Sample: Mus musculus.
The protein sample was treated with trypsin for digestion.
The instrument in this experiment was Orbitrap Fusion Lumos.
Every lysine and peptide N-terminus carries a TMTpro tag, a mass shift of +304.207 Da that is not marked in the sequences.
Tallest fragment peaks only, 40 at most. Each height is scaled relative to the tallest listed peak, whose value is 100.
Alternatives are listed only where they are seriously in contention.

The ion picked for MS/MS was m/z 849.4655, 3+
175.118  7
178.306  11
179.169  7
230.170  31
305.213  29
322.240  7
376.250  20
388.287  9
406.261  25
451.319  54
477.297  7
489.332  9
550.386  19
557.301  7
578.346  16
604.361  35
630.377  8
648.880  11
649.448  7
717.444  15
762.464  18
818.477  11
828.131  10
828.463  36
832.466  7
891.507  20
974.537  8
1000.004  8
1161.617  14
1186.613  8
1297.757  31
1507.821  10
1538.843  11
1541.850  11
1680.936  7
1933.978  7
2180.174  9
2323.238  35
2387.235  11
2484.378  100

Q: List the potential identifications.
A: TATALEM(ox)PDRENTFVVK
Confidence: 99%

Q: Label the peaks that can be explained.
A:
mz,ion
451.319,y1
305.213,whole tag
406.261,b1
891.507,b6
550.386,y2
762.464,b5
578.346,b3
648.880,y8²⁺
828.131,prec-CH4SO³⁺
974.537,b7-CH4SO
649.448,y3
477.297,b2

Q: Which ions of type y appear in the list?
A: y1, y2, y3 and y8.

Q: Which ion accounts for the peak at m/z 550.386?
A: Ion: y2. m/z: 550.386. Corresponds to the last 2 residues (VK), charge 1+.

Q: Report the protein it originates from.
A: SH2B adapter protein 1 (Sh2b1, Q91ZM2), residues 331 to 347.

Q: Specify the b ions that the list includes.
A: b1, b2, b3, b5 and b6.